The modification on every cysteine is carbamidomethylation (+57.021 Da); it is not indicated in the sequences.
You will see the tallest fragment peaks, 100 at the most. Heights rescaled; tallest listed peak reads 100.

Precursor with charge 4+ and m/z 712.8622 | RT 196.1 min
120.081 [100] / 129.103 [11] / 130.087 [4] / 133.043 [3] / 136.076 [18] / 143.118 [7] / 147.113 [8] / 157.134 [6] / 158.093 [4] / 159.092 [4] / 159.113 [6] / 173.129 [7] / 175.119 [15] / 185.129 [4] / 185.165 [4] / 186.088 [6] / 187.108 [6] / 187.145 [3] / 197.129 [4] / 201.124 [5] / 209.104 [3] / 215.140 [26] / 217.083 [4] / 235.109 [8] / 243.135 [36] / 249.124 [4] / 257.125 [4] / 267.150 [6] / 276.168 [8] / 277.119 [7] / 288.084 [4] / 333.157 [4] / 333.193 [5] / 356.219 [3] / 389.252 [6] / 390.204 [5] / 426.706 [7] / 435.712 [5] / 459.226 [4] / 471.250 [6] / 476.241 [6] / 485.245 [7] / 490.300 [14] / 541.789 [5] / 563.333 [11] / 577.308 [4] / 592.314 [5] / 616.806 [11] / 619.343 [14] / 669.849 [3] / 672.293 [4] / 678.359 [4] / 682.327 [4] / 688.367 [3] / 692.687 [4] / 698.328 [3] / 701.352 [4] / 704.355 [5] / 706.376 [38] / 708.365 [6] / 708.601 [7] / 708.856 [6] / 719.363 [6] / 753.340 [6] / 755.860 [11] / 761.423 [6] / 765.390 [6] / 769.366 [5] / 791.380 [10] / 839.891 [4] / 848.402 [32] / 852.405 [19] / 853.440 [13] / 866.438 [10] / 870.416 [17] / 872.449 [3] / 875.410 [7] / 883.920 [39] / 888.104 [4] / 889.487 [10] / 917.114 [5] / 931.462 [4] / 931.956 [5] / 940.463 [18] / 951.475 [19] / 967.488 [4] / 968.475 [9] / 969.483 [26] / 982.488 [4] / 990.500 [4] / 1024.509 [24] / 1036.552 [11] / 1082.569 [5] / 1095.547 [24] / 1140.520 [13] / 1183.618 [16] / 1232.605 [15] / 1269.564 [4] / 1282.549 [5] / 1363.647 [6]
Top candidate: VSICHTATVIANAFMHAGTTSDQFLR, 0.99
Modified residues: only the fixed ones
Formula: C123H194N36O38S2
Monoisotopic mass: 2847.3796 Da
Cleavages seen: 20 of 25
From protein: 26S proteasome non-ATPase regulatory subunit 1 (A0A8R2AM35)
Position in protein: 366-391
Taxon: Bombyx mori
Fragment annotation: 120.081 -> Imm-F; 883.920 -> y(16)^2; 848.402 -> y(15)^2; 969.483 -> b(9); 1024.509 -> y(9); 1095.547 -> y(10); 951.475 -> b(9)-H2O; 852.405 -> b(8)-H2O; 940.463 -> y(17)^2; 870.416 -> b(8); 175.119 -> y(1); 1232.605 -> y(11); 755.860 -> y(13)^2; 616.806 -> y(11)^2; 563.333 -> y(4); 866.438 -> y(7); 791.380 -> y(14)^2; 485.245 -> b(9)^2; 708.601 -> precursor-NH3^4; 875.410 -> y(16)-NH3^2; 173.129 -> internal-SI-CO; 426.706 -> b(8)-H2O^2; 187.108 -> b(2); 186.088 -> internal-AN; 1363.647 -> y(12); 765.390 -> y(6); 159.113 -> a(2); 708.856 -> precursor-NH3^4+i; 476.241 -> b(9)-H2O^2; 157.134 -> internal-IA-CO; 541.789 -> b(10)^2; 1082.569 -> b(10); 201.124 -> internal-SI; 769.366 -> b(7); 435.712 -> b(8)^2; 917.114 -> y(25)^3; 931.956 -> y(17)-NH3^2; 682.327 -> y(12)^2; 257.125 -> internal-ANA; 967.488 -> y(8); 577.308 -> b(11)^2; 158.093 -> y(1)-NH3; 185.129 -> internal-IA; 333.157 -> internal-NAF; 839.891 -> y(15)-NH3^2; 931.462 -> y(17)-H2O^2; 888.104 -> y(24)^3; 678.359 -> y(5); 669.849 -> b(13)^2; 133.043 -> Imm-C(cam); 698.328 -> b(6); 209.104 -> internal-HA
Probably mixed in: IEIESFFEGDDFSETLTR/3 at m/z 712.34, with 243.135 -> b(2); 276.168 -> y(2); 356.219 -> b(3); 389.252 -> y(3); 490.300 -> y(4); 619.343 -> y(5); 706.376 -> y(6); 719.363 -> b(6); 853.440 -> y(7); 968.475 -> y(8); 1140.520 -> y(10); 1269.564 -> y(11); 1282.549 -> b(11)

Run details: Species: Bombyx mori. Conditions of this sample: extract: HILIC glycopeptide enrichment, trypsin in-solution digest. The digest was prepared with trypsin. Tandem mass spectra were obtained on Q Exactive HF by means of HCD fragmentation.